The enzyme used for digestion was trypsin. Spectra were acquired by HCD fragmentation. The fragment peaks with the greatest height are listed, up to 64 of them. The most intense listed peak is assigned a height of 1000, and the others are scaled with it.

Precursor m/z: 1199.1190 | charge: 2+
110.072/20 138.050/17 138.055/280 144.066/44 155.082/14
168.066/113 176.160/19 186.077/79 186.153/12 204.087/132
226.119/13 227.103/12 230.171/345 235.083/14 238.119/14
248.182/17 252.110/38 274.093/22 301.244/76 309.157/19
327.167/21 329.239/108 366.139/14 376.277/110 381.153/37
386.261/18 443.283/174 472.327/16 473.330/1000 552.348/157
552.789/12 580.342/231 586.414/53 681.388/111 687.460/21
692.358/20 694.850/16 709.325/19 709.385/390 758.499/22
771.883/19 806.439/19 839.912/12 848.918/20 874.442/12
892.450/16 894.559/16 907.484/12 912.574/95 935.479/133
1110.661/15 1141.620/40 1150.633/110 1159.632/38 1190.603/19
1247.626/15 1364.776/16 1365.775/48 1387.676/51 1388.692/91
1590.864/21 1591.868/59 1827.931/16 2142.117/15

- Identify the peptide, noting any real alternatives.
  [+229.1629]-VNHEPEPASGAS[+79.9663]PGATIPK[+229.1629] (prob. 0.99)

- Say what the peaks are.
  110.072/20[imm. H] 138.050/17[none] 138.055/280[none] 144.066/44[none] 155.082/14[int(PG)]
168.066/113[none] 176.160/19[none] 186.077/79[none] 186.153/12[none] 204.087/132[none]
226.119/13[int(PGA)] 227.103/12[int(EP)] 230.171/345[whole tag] 235.083/14[none] 238.119/14[none]
248.182/17[none] 252.110/38[int(NH)] 274.093/22[none] 301.244/76[a(1)] 309.157/19[none]
327.167/21[int(PGAT)] 329.239/108[b(1)] 366.139/14[none] 376.277/110[y(1)] 381.153/37[int(NHE)]
386.261/18[none] 443.283/174[b(2)] 472.327/16[none] 473.330/1000[y(2)] 552.348/157[a(3)]
552.789/12[none] 580.342/231[b(3)] 586.414/53[y(3)] 681.388/111[a(4)] 687.460/21[y(4)]
692.358/20[b(4)-NH3] 694.850/16[none] 709.325/19[none] 709.385/390[b(4)] 758.499/22[y(5)]
771.883/19[none] 806.439/19[b(5)] 839.912/12[none] 848.918/20[none] 874.442/12[none]
892.450/16[none] 894.559/16[y(7)-H2O] 907.484/12[a(6)] 912.574/95[y(7)] 935.479/133[b(6)]
1110.661/15[none] 1141.620/40[none] 1150.633/110[none] 1159.632/38[none] 1190.603/19[b(9)]
1247.626/15[b(10)] 1364.776/16[y(13)-H3PO4] 1365.775/48[none] 1387.676/51[b(12)-H3PO4] 1388.692/91[none]
1590.864/21[y(15)-H3PO4] 1591.868/59[none] 1827.931/16[none] 2142.117/15[none]

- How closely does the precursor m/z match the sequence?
  With a calculated m/z of 1199.1144, the error comes to +3.8 ppm.

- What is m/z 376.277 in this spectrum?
  The peak at m/z 376.277 belongs to y(1), i.e. the last residue (K), charge 1+.